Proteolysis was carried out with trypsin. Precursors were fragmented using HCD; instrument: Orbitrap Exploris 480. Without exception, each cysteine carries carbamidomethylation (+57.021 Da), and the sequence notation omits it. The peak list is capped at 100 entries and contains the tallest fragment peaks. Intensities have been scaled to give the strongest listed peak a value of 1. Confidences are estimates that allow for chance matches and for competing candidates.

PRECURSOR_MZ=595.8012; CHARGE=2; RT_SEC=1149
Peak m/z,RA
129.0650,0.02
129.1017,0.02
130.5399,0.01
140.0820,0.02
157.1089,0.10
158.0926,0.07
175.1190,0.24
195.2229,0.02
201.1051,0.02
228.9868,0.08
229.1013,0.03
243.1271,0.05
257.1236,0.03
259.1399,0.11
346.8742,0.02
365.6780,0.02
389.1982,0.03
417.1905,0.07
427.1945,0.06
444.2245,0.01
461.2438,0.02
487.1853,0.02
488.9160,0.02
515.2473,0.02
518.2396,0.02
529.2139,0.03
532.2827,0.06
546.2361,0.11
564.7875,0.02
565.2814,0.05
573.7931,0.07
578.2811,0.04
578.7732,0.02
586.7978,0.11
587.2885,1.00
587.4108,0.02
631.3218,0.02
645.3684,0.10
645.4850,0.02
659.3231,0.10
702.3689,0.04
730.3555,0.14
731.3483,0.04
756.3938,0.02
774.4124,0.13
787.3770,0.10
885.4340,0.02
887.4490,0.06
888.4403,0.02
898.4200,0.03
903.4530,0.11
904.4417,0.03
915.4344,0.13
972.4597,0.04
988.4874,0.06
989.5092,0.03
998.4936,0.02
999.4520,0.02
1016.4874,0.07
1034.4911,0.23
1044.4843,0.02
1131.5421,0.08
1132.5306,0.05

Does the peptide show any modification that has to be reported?
No reportable modification.

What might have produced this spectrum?
RMEEIAGQTR, probability 0.99

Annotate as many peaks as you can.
{"129.0650": "AG internal", "157.1089": "y1-H2O", "158.0926": "y1-NH3", "175.1190": "y1", "257.1236": "AGQ internal", "259.1399": "y2-NH3", "365.6780": "b6²⁺", "389.1982": "a3", "417.1905": "b3", "444.2245": "y4-NH3", "461.2438": "y4", "518.2396": "a4", "529.2139": "b4-NH3", "532.2827": "y5", "546.2361": "b4", "586.7978": "parent-H2O²⁺", "587.2885": "parent-NH3²⁺", "631.3218": "a5", "645.3684": "y6", "659.3231": "b5", "730.3555": "b6", "756.3938": "y7-H2O", "774.4124": "y7", "787.3770": "b7", "885.4340": "y8-H2O", "898.4200": "b8-NH3", "903.4530": "y8", "915.4344": "b8", "988.4874": "a9", "999.4520": "b9-NH3", "1016.4874": "b9", "1034.4911": "y9"}

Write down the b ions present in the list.
b3, b4, b5, b6, b7, b8 and b9.